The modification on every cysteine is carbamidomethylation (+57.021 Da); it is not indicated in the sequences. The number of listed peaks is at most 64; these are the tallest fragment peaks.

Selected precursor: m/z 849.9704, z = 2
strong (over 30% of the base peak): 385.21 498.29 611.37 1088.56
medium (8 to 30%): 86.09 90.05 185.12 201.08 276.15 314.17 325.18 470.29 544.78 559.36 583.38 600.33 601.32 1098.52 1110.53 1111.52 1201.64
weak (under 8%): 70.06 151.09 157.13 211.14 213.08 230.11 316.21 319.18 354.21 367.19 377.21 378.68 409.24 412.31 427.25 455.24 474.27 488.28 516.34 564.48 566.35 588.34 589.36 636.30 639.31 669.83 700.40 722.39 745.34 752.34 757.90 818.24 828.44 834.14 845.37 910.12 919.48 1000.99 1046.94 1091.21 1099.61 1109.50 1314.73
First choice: AIAELIPYEVPNIEK, probability 0.99
Formula: C79H127N17O24; Calculated mass: 1697.9240 Da; Precursor mass error: +1.3 ppm; Intensity explained: 66%; Backbone bonds with an ion: 8 of 14; Measured neutral mass: 1697.926 Da
Peak assignments: imm(P) = 70.06; imm(L/I) = 86.09; b2 = 185.12; internal AE = 201.08; internal IP = 211.14; y2 = 276.15; internal IAE = 314.17; internal PNI = 325.18; b4-H2O = 367.19; b4 = 385.21; a5 = 470.29; b5 = 498.29; y9 2+ = 544.78; a6 = 583.38; y5 = 600.33; y10 2+ = 601.32; b6 = 611.37; y12 2+ = 722.39; y13 2+ = 757.90; y7 = 828.44; y9 = 1088.56; b10 = 1099.61; y10 = 1201.64; y11 = 1314.73

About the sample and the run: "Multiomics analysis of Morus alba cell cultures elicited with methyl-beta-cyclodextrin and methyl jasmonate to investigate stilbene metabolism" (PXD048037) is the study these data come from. The sample originates from Morus alba. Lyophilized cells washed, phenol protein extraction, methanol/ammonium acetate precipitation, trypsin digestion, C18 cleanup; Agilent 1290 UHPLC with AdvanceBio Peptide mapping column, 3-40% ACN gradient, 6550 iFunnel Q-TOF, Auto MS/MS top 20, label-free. The sample: material: suspension culture cells; extract: total protein, phenol extraction, tryptic digest. The protease used was trypsin. Acquisition: CID on 6550 iFunnel Q-TOF LC/MS.